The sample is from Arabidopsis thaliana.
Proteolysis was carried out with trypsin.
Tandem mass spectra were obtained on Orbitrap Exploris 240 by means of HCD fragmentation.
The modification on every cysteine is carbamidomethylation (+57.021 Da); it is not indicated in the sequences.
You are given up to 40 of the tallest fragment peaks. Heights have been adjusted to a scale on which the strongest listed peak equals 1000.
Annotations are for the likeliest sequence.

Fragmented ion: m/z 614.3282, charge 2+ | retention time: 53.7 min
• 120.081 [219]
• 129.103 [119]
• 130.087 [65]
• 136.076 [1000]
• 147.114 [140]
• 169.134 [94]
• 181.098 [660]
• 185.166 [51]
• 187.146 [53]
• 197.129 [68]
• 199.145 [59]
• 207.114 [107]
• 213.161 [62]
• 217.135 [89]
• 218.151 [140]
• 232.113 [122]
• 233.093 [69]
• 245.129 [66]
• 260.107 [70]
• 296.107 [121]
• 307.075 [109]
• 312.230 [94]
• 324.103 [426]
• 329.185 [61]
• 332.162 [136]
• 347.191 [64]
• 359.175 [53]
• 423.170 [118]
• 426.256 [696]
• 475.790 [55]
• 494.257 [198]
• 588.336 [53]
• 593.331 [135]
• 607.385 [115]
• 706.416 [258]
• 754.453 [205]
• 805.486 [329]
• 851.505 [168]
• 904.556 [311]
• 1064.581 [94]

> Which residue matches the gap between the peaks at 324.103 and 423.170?
Here the gap is 99.067, a match for valine (V) with its residue mass of 99.068.

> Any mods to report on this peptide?
No, none.

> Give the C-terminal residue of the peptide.
Lysine, K.

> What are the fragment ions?
y1 +K (147.114), y2 +A (218.151), y3 +E (347.191), y4 +F (494.257), y5 +V (593.331), y6 +L (706.416), y7 +V (805.486), y8 +V (904.556), y9 +C (1064.581), b2 +YC (324.103), b3 +V (423.170), y1-H2O (129.103), y1-NH3 (130.087), y3-H2O (329.185), a2 (296.107), int VL-CO (185.166), int VV (199.145), int VL (213.161), int CV-CO (232.113), int CV (260.107), int VVL (312.230), int CVV (359.175), F immonium (120.081), Y immonium (136.076)

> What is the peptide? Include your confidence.
YCVVLVFEAK
Est. probability: 0.99